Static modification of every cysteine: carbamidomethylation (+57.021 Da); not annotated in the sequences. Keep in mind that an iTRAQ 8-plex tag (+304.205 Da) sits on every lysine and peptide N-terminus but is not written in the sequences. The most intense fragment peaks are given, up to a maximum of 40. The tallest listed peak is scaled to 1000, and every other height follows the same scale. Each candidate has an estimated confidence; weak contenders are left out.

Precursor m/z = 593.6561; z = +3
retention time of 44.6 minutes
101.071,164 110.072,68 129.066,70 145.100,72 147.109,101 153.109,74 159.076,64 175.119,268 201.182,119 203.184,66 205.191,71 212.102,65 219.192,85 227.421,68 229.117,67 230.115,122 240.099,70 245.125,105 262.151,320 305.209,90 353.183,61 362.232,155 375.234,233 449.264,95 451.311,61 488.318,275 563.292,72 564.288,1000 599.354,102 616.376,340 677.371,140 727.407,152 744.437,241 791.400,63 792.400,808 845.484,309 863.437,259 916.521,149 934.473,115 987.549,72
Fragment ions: 175.12 y1 | 262.15 y2 | 375.23 y3 | 488.32 y4 | 616.38 y5 | 744.44 y6 | 845.48 y7 | 916.52 y8 | 987.55 y9 | 362.23 b1 | 449.26 b2 | 564.29 b3 | 677.37 b4 | 792.40 b5 | 863.44 b6 | 934.47 b7 | 245.13 y2-NH3 | 599.35 y5-NH3 | 727.41 y6-NH3 | 229.12 int DL | 101.07 Q immonium | 305.21 intact tag
Proposed sequence: GSDLDAATQQLLSR
Confidence in the match: 99%
Close rivals: -
Chemical formula: C67[13C]7H127N22[15N]O27
Calculated mass: 1777.9477 Da
Bonds covered: 13 of 13
Neutral mass: 1777.946 Da
Cleavage: one end was not made by the enzyme

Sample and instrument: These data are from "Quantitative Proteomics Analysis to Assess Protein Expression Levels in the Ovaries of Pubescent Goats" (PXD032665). Taxonomy: Capra hircus. Conditions of this sample: strain: Anhui white goat; material: ovary; itraq mix: prepubertal and pubertal ovaries. Enzymatic digestion was performed using trypsin. MS/MS acquired on Q Exactive HF.